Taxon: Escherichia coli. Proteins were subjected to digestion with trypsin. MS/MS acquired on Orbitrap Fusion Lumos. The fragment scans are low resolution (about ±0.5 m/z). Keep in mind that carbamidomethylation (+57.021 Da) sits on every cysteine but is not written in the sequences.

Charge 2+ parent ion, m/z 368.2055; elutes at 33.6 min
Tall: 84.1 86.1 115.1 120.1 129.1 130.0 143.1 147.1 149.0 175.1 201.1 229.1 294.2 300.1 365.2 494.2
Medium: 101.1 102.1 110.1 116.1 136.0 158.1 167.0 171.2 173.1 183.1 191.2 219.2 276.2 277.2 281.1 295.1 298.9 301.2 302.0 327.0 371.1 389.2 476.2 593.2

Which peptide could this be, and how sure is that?
AAVEAFK
Conf.: very strong

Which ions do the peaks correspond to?
147.1 -> y1; 294.2 -> y2; 365.2 -> y3; 494.2 -> y4; 593.2 -> y5; 143.1 -> b2; 371.1 -> b4; 129.1 -> y1-H2O; 276.2 -> y2-H2O; 115.1 -> a2; 120.1 -> imm. F

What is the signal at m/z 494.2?
Peak m/z 494.2 -> y4: the last 4 residues (EAFK), charge 1+.